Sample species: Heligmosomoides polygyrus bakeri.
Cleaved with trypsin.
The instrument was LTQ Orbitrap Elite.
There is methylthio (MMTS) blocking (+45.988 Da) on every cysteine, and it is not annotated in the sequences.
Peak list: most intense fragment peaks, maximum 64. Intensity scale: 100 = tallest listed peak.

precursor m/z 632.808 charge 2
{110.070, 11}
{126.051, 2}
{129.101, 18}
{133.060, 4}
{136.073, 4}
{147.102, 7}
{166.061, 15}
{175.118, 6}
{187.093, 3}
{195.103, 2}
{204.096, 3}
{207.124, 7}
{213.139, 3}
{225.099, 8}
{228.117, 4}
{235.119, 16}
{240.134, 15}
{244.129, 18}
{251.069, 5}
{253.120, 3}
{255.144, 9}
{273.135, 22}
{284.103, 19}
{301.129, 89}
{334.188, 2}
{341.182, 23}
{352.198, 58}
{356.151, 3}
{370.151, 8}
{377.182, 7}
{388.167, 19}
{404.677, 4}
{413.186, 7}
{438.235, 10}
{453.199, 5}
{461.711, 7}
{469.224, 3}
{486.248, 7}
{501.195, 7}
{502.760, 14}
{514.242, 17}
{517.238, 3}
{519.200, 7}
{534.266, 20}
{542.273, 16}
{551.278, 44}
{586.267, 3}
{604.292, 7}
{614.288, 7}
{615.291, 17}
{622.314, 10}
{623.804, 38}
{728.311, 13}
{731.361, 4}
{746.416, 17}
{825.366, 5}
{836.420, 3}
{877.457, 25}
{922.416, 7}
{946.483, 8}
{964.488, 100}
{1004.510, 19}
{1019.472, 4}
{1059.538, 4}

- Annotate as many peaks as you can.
  175.12 -> y1 +R | 534.27 -> y5 | 746.42 -> y7 +IV | 877.46 -> y8 +M | 964.49 -> y9 +S | 551.28 -> y10(2+) +H | 301.13 -> b2 +YH | 388.17 -> b3 +S | 519.20 -> b4 +M | 731.36 -> b6 +IV | 517.24 -> y5-NH3 | 946.48 -> y9-H2O | 542.27 -> y10-H2O(2+) | 370.15 -> b3-H2O | 501.20 -> b4-H2O | 273.14 -> a2 | 623.80 -> precursor-H2O(2+) | 225.10 -> int. HS | 244.13 -> int. VGS | 469.22 -> int. HSMI | 110.07 -> Imm-H | 136.07 -> Imm-Y

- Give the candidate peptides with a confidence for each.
  YHSMIVGSSQR
Match probability: 0.99
Other contenders: nothing close

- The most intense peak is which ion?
  Peak m/z 964.488 -> y9: the last 9 residues (SMIVGSSQR), charge 1+.

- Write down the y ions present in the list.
  y1, y5, y7, y8, y9 and y10.